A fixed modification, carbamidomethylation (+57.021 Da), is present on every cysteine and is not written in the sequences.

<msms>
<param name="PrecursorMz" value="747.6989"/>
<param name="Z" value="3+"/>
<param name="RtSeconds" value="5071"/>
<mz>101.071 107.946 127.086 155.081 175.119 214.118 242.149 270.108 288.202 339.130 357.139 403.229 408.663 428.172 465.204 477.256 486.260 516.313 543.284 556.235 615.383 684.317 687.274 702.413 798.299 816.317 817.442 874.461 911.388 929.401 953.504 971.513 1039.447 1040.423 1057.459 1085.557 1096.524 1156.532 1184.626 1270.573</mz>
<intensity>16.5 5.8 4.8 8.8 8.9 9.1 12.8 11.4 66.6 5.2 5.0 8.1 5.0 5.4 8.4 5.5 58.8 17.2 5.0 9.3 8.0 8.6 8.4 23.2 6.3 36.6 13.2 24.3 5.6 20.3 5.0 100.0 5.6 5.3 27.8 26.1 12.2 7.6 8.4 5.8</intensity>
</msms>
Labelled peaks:
101.071  imm. Q
127.086  a2+
155.081  b2+
175.119  y1+
214.118  a3+
242.149  LQ internal
270.108  PGD internal
288.202  y2+
357.139  PGDS internal
403.229  y3+
428.172  b5+
477.256  y9-H2O++
486.260  y9++
516.313  y4+
543.284  y10++
556.235  b6+
615.383  y5+
687.274  b7+
702.413  y6+
816.317  b8+
817.442  y7+
874.461  y8+
911.388  b9-H2O+
929.401  b9+
953.504  y9-H2O+
971.513  y9+
1039.447  b10-H2O+
1057.459  b10+
1085.557  y10+
1156.532  b11+
1184.626  y11+
1270.573  b12+
Plausible peptides: {"GPSGEQMELQVNPGDSVLDLR": "high"}
Formula: C93H153N27O35S; Calculated mass: 2240.0743 Da; Mass error: +0.2 ppm; Bonds covered: 17 of 20; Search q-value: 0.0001; Measured neutral mass: 2240.075 Da; Residues the ladder does not order: G1-P2, S3-E5

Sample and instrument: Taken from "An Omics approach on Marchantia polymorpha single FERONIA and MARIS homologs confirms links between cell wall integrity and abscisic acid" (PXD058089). Taxonomy: Marchantia polymorpha. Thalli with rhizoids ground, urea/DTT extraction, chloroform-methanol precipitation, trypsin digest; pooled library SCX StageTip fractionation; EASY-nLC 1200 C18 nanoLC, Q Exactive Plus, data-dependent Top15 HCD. Sample details: run type: fraction series; material: thallus with rhizoids; pooled conditions: Tak-1, Tak-2, Mpfer-1, Mpmri-1; extract: strong cation exchange fractionation; fraction: SCX fraction 5. Digested with trypsin. Acquisition: HCD on Q Exactive Plus.